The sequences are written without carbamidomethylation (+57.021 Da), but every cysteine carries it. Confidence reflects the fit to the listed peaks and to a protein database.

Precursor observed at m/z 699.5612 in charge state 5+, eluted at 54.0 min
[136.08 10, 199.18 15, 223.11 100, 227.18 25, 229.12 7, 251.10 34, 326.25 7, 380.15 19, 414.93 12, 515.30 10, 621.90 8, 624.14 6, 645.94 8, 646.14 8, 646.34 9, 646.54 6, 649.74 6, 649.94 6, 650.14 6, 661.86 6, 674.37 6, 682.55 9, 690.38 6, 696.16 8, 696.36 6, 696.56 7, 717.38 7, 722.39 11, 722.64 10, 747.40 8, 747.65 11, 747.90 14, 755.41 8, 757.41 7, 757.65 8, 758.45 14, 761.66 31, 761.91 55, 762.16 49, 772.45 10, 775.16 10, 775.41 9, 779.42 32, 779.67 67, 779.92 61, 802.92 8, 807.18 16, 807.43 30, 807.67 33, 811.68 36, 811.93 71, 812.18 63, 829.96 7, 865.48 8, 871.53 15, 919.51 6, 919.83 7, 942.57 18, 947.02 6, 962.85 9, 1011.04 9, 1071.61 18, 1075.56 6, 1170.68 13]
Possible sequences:
* SYEAGTEISRHLEGAYADWDVVMSRLRILR - probable, 90%
Theoretical neutral mass: 3492.7572 Da
Mass error: +3.5 ppm
Share of listed intensity explained: 24%
From protein: Gamma-butyrobetaine dioxygenase (BBOX1, O75936)
Protein positions: 351-380
Ion assignments:
m/z 136.08: imm(Y)
m/z 223.11: a2
m/z 251.10: b2
m/z 380.15: b3
m/z 414.93: y10³⁺
m/z 515.30: y12³⁺
m/z 621.90: y10²⁺
m/z 674.37: y17³⁺
m/z 696.16: precursor-NH3⁵⁺
m/z 696.36: precursor-NH3⁵⁺+i
m/z 717.38: y18³⁺
m/z 772.45: y12²⁺
m/z 829.96: y13²⁺
m/z 865.48: y14²⁺
m/z 919.51: y23³⁺
m/z 947.02: y15²⁺
m/z 1011.04: y17²⁺
m/z 1075.56: y18²⁺
Apparently also in the isolation window: LLVEALDVNIGIK, 2+, precursor 698.93. Ions: b2 227.18, b3 326.25, y7 758.45, y8 871.53, y9 942.57, y10 1071.61, y11 1170.68

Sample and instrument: Organism of origin: Homo sapiens. Digestion was done with trypsin. Ions fragmented via HCD.